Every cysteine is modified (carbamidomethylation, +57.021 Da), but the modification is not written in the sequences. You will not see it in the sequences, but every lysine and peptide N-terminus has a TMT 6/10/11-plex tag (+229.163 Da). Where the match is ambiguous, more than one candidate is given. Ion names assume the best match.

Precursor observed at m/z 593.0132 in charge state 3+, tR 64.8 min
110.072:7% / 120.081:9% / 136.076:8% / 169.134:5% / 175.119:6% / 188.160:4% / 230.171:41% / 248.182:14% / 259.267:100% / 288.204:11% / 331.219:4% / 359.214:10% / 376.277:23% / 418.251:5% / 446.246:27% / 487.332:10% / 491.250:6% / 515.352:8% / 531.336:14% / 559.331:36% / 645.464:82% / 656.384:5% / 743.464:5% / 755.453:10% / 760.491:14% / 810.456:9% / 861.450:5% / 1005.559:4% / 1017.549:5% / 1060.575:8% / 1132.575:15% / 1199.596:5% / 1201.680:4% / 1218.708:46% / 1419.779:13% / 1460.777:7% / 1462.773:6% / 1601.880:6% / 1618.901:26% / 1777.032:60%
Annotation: imm. F 120.08 | whole tag 230.17 | a1 331.22 | b1 359.21 | y1 376.28 | a2 418.25 | b2 446.25 | y2-NH3 515.35 | a3 531.34 | b3 559.33 | y3 645.46 | b4 656.38 | y4-NH3 743.46 | b5 755.45 | y4 760.49 | y6-NH3 1005.56 | b7 1017.55 | b8 1132.58 | y8-NH3 1201.68 | y8 1218.71 | prec 1777.03
Plausible peptides:
#1 ESIPVFDDIRK: 99%
Theoretical neutral mass: 1776.0187 Da
Share of listed intensity explained: 63%
Cleavages seen: 8 of 10

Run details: The sample was sourced from Bacillus subtilis PY79. Enzymatic digestion was performed using trypsin. Instrument = Orbitrap Fusion.